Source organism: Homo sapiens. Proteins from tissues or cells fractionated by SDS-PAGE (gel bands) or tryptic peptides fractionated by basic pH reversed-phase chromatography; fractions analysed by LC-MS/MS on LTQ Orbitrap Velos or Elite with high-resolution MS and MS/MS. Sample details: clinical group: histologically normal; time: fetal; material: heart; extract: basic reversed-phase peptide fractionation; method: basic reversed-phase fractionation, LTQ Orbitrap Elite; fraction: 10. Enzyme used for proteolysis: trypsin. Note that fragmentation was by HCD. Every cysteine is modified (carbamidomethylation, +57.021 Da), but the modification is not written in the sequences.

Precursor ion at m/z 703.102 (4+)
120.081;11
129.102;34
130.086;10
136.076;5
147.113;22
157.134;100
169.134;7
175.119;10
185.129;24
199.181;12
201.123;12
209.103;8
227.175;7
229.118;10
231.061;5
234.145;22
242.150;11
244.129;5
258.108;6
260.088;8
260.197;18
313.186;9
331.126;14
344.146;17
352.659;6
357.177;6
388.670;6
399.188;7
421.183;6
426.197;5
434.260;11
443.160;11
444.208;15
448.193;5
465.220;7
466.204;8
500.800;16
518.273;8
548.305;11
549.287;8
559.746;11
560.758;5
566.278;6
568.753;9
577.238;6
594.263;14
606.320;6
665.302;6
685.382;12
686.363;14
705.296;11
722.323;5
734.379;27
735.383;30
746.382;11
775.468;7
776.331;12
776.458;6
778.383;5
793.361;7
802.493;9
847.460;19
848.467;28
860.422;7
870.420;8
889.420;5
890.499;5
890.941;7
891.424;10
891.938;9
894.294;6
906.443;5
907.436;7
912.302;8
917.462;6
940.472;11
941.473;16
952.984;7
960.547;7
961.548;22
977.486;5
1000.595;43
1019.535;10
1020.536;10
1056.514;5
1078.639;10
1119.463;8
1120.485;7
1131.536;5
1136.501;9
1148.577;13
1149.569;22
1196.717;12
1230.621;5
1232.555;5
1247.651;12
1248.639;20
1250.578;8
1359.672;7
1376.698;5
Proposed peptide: ALQEAHQQALDDLQ(deam)VEEDKVNSLSK
ID confidence: good
Bond coverage: 16 of 24 | Precursor neutral mass: 2808.379 Da
Assignments: 147.113 = y1 | 234.145 = y2 | 434.260 = y4 | 548.305 = y5 | 775.468 = y7 | 890.499 = y8 | 1019.535 = y9 | 1148.577 = y10 | 1247.651 = y11 | 1376.698 = y12 | 860.422 = y15++ | 185.129 = b2 | 313.186 = b3 | 778.383 = b7 | 906.443 = b8 | 977.486 = b9 | 1131.536 = b20++ | 129.102 = y1-H2O | 130.086 = y1-NH3 | 566.278 = y10-NH3++ | 1230.621 = y11-NH3 | 1359.672 = y12-NH3 | 889.420 = b8-NH3 | 157.134 = a2 | 344.146 = internal-LDD | 465.220 = internal-AHQQ | 466.204 = internal-QEAH | 1020.536 = y9 M+1